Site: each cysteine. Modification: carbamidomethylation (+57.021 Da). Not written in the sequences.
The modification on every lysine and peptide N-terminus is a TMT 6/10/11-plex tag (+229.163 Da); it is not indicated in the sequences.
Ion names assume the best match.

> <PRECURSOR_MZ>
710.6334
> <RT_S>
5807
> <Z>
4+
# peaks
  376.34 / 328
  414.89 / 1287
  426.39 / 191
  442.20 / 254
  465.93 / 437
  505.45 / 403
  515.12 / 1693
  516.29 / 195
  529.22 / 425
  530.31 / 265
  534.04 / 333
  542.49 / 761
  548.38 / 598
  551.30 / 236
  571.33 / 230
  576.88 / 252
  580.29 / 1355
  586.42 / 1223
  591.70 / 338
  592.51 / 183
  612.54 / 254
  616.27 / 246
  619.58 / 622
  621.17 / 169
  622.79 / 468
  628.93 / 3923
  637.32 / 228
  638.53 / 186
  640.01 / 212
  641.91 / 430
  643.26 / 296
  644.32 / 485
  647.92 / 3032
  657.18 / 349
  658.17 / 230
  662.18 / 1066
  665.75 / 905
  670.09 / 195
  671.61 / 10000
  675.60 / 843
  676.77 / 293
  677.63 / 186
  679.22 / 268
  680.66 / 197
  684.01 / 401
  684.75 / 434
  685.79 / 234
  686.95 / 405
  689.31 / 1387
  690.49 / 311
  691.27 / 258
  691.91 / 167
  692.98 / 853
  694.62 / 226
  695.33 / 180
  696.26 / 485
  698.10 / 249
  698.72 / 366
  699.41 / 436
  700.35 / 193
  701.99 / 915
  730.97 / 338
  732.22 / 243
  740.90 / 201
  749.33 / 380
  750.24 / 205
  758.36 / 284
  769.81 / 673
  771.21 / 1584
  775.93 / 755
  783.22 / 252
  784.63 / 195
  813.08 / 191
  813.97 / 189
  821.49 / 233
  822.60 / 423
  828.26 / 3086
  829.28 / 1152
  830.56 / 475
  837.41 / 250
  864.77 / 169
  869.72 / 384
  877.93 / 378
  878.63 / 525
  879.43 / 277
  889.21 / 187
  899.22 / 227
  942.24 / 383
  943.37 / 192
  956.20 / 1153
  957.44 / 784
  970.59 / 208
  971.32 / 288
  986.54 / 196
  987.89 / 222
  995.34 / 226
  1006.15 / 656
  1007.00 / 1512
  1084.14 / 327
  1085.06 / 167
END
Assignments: y(8)²⁺ (414.89); y(4) (442.20); b(3) (515.12); b(3)+i (516.29); y(5) (529.22); b(13)³⁺ (628.93); b(4) (643.26); y(6) (644.32); b(14)³⁺ (647.92); b(8)²⁺ (662.18); b(15)³⁺ (671.61); b(18)³⁺ or b(10)²⁺ (771.21); y(8) (828.26); y(8)+i (829.28); y(9) (899.22); y(10) (956.20); b(15)²⁺ (1007.00)
Candidate sequences:
1) LGDQHADKAFTIQGAPSDSGPLR [0.99]
Modifications: only the fixed ones
Calculated monoisotopic mass: 2838.5030 Da
Cleavages seen: 9 of 22
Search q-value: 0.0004
Organism: Homo sapiens
Residues whose order the peaks leave open: L1-D3, H5-K8, A9-Q13, P16-S17, G20-R23

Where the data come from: Species sampled: Homo sapiens. Cleaved with trypsin. The instrument in this experiment was Orbitrap Fusion; ions were fragmented by CID. Fragments were measured at unit resolution, so match them within 0.5 m/z.